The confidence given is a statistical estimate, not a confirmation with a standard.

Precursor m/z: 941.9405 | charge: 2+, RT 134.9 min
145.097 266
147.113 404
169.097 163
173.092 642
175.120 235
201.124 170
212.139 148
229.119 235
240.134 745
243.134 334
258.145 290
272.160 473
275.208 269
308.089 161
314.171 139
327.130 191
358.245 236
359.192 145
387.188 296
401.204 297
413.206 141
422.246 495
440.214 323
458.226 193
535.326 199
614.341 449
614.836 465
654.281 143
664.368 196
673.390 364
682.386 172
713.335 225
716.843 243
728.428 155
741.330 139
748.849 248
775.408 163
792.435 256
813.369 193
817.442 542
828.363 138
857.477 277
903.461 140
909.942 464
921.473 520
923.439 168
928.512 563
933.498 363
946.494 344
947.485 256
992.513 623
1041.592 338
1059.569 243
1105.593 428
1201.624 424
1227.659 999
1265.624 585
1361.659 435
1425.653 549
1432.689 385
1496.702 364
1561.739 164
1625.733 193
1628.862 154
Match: GSIEAC(cam)C(cam)LAEQEIM(ox)KK
Conf.: secure
Formula: C76H131N21O28S3
Theoretical neutral mass: 1881.8635 Da
Bond coverage: 13 of 15
Protein's organism: Danio rerio
Residues whose order the peaks leave open: G1-I3
Peak identities: 147.113 = y1; 275.208 = y2; 422.246 = y3; 535.326 = y4; 664.368 = y5; 792.435 = y6; 921.473 = y7; 992.513 = y8; 1105.593 = y9; 1265.624 = y10; 1425.653 = y11; 713.335 = y11^2+; 1496.702 = y12; 748.849 = y12^2+; 1625.733 = y13; 813.369 = y13^2+; 258.145 = b3; 387.188 = b4; 458.226 = b5; 358.245 = y3-CH4SO; 728.428 = y6-CH4SO; 775.408 = y6-NH3; 857.477 = y7-CH4SO; 903.461 = y7-H2O; 928.512 = y8-CH4SO; 1041.592 = y9-CH4SO; 1201.624 = y10-CH4SO; 1361.659 = y11-CH4SO; 1432.689 = y12-CH4SO; 1561.739 = y13-CH4SO; 240.134 = b3-H2O; 440.214 = b5-H2O; 359.192 = a4; 909.942 = p-CH4SO^2+; 314.171 = int(IEA); 401.204 = int(SIEA)

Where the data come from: The sample was taken from Danio rerio. Digested with trypsin. Instrument of acquisition: Q Exactive.